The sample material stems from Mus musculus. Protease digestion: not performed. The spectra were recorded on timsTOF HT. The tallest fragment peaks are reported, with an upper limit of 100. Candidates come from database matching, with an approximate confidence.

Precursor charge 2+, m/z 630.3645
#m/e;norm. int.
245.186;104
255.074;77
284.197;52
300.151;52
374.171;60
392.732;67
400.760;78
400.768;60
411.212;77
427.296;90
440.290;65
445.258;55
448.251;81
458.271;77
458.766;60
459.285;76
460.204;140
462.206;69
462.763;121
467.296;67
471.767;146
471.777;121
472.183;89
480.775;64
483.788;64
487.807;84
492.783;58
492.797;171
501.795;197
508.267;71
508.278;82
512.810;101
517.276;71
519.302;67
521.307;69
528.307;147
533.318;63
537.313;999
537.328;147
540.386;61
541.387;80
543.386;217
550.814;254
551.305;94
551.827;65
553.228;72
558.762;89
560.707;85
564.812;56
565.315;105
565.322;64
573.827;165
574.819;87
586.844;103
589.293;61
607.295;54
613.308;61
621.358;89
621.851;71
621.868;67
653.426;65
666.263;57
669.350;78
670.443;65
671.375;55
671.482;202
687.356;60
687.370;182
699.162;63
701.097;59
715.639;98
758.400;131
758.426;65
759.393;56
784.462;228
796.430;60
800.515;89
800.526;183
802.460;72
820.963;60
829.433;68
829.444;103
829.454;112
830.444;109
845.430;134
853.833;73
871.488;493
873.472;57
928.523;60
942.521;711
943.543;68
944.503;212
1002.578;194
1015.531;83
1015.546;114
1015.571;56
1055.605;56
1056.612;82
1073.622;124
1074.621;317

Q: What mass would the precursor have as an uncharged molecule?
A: Applying (m/z − 1.00728) × 2 yields 1258.714 Da.

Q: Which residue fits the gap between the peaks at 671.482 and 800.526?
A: The gap is 129.044, which matches glutamate (E), residue mass 129.043.

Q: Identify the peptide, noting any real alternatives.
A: SVASDEKKVALL
Posterior probability: 0.99

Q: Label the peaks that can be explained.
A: 537.313 y10++; 543.386 y5; 944.503 b9; 671.482 y6; 501.795 y9++; 1002.578 y9; 800.526 y7; 528.307 y10-H2O++; 460.204 b5; 845.430 b8; 1073.622 y10; 1015.546 b10; 245.186 y2; 586.844 y11++; 621.358 p-H2O++; 508.278 b10++; 1056.612 y10-NH3; 458.271 y8++; 621.851 p-NH3++; 400.768 y7++; 492.783 y9-H2O++; 564.812 b11++; 1055.605 y10-H2O; 284.197 VAL internal

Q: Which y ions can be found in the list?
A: y2, y5, y6, y7, y8, y9, y10 and y11.

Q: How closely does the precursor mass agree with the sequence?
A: By calculation the m/z is 630.3639, which means an error of +0.9 ppm.

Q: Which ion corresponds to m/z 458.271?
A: What appears at m/z 458.271 is y8++, namely the last 8 residues (DEKKVALL), charge 2+.

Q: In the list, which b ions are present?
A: b5, b8, b9, b10 and b11.